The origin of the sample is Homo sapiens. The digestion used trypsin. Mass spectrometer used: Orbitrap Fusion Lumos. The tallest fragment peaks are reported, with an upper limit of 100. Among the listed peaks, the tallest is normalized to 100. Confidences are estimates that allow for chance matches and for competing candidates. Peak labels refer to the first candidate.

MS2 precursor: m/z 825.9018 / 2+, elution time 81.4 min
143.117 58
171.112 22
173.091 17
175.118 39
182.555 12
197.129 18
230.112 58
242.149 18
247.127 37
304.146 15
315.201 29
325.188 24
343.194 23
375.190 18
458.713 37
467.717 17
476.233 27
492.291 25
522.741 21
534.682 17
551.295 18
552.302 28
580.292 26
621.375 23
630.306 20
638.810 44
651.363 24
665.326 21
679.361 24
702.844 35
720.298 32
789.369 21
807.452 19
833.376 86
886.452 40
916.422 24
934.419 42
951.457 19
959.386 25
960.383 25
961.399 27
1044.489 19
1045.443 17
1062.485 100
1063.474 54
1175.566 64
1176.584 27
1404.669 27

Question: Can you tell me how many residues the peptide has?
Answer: It has 16 residues.

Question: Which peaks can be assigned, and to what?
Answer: y2 247.13, y3 304.15, y4 375.19, y5 476.23, b7 720.30, b8 833.38, b9 934.42, b9^2+ 467.72, b10 1062.49, b11 1175.57, b12^2+ 638.81, b14 1404.67, b14^2+ 702.84, b9-18 916.42, b9-18^2+ 458.71, b10-17 1045.44, b10-18^2+ 522.74, b12-17^2+ 630.31, b13-18^2+ 665.33, int GL-28 143.12, int GL 171.11, int TA 173.09, int TQ 230.11, int QI 242.15, int LTQ-18 325.19, int LTQ 343.19

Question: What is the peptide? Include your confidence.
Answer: KAC(+57.02)GDSTLTQITAGLD
P(correct): 99%

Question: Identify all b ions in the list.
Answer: b7, b8, b9, b10, b11, b12 and b14.

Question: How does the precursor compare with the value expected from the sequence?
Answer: A theoretical m/z of 825.9038 puts the error at -2.4 ppm.

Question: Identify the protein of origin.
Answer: Guanine nucleotide-binding protein G(I)/G(S)/G(T) subunit beta-2 (GNB2, P62879), residues 23 to 38.